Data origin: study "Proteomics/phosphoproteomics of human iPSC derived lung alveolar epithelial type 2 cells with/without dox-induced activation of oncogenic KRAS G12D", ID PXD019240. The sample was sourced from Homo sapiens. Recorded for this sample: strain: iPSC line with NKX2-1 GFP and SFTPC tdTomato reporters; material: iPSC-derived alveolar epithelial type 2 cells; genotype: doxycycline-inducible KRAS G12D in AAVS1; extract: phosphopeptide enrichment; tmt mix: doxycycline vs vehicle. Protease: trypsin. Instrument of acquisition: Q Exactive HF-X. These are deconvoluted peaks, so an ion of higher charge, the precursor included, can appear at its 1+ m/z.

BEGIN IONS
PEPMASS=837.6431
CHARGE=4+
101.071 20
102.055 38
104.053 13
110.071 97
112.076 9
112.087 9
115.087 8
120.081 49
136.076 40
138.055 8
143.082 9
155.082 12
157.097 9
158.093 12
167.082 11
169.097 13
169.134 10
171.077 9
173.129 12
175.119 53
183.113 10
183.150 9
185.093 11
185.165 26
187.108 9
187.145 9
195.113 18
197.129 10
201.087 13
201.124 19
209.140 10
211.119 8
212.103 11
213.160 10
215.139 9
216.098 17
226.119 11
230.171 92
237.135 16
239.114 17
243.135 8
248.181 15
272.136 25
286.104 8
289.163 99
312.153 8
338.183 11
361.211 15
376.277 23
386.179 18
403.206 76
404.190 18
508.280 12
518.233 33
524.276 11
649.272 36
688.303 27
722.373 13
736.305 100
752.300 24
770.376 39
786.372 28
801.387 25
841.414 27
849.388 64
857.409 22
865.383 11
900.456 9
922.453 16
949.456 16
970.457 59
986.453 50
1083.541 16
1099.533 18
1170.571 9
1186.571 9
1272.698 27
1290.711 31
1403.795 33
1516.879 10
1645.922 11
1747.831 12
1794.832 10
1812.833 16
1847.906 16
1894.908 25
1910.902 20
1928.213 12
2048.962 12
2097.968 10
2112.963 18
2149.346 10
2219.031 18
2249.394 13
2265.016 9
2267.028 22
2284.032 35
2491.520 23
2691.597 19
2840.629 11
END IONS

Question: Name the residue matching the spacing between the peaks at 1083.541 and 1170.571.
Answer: The gap comes to 87.030. The residue that fits is serine (S), residue mass 87.032.

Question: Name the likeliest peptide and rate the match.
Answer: (+229.16)-MFFDAELSQM(+15.99)QTHVSDTSVVLSMDNNR - 98%

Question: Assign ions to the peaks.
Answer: 736.305 is y6+, 289.163 is y2+, 110.071 is H immonium, 230.171 is tag ion, 403.206 is y3+, 849.388 is y7+, 970.457 is b6+, 175.119 is y1+, 120.081 is F immonium, 770.376 is b4+, 102.055 is E immonium, 649.272 is y5+, 2284.032 is b18-NH3+, 518.233 is y4+, 841.414 is b5+, 185.165 is VL-CO internal, 272.136 is y2-NH3+, 101.071 is Q immonium, 1910.902 is b14+, 201.124 is LS internal, 2112.963 is b16+, 386.179 is y3-NH3+, 239.114 is TH internal, 216.098 is SQ internal, 237.135 is HV internal, 1083.541 is b7+, 361.211 is b1+, 201.087 is AE internal, 104.053 is M immonium, 169.097 is VS-H2O internal, 508.280 is b2+, 173.129 is LS-CO internal, 1747.831 is b13-CH4SO+, 158.093 is y1-NH3+, 2048.962 is b16-CH4SO+, 338.183 is THV internal, 209.140 is HV-CO internal, 183.113 is LS-H2O internal, 213.160 is VL internal, 2265.016 is y20+, 1170.571 is b8+, 112.087 is R-NH3 immonium, 187.108 is VS internal, 215.139 is EL-CO internal, 211.119 is TH-CO internal, 243.135 is EL internal

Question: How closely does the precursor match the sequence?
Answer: The computed m/z is 837.6441; the error is therefore -1.1 ppm.